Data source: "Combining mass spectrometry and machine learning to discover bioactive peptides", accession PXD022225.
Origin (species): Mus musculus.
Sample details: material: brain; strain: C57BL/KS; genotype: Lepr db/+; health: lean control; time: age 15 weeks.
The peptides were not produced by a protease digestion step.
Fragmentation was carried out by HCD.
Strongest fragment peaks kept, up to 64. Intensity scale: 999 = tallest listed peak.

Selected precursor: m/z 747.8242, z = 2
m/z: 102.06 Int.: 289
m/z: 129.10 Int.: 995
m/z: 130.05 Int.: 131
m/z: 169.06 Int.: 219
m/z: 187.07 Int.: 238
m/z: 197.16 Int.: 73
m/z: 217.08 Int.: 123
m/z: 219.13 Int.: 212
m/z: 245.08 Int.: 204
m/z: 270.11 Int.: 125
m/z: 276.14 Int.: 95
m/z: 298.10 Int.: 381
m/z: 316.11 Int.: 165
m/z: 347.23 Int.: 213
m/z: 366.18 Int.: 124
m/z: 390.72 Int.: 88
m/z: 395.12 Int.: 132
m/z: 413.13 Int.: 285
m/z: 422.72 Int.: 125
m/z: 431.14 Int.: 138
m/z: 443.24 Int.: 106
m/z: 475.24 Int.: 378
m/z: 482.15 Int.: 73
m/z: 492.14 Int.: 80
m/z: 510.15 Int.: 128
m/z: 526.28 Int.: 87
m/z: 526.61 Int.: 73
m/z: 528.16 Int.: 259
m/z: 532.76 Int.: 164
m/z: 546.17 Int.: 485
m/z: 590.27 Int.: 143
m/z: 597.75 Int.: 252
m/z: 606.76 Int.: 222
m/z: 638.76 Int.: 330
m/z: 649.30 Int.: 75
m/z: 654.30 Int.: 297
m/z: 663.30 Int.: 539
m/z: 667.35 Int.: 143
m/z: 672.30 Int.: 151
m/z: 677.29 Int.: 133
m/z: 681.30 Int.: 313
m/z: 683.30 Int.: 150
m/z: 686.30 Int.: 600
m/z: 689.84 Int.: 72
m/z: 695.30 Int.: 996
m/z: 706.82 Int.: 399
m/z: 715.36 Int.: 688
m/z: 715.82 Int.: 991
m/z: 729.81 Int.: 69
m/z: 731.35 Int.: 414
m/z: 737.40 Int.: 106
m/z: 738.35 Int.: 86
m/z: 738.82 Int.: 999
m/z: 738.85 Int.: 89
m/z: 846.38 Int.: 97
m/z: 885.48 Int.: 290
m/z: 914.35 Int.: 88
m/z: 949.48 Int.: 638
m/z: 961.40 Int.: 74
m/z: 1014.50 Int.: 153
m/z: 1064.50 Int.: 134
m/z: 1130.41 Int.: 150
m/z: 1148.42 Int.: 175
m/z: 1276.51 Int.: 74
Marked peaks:
219.13 → y2
347.23 → y3
737.40 → y6
949.48 → y8
475.24 → y8++
1064.50 → y9
532.76 → y9++
590.27 → y10++
683.30 → y12++
187.07 → b2
316.11 → b3
431.14 → b4
546.17 → b5
914.35 → b8
1148.42 → b10
1276.51 → b11
638.76 → b11++
695.30 → b12++
885.48 → y8-CH4SO
443.24 → y8-CH4SO++
169.06 → b2-H2O
298.10 → b3-H2O
413.13 → b4-H2O
528.16 → b5-H2O
1130.41 → b10-H2O
686.30 → b12-H2O++
102.06 → a1
715.82 → parent-CH4SO++
738.82 → parent-H2O++
217.08 → internal ED-CO
245.08 → internal ED
276.14 → internal M(ox)K
731.35 → internal PDRSM(ox)K
Likeliest peptide: EGEDDPDRSM(ox)KLS [0.99]
PTMs: oxidation on M10
Calculated mass: 1493.6304 Da
Error: +2.3 ppm
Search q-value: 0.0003
Protein: Chromogranin-A (Chga, P26339)
Residues: 375-387
Species: Mus musculus
Neutral mass: 1493.634 Da
Order not fixed by the main ion series: P6-D7, S9-M10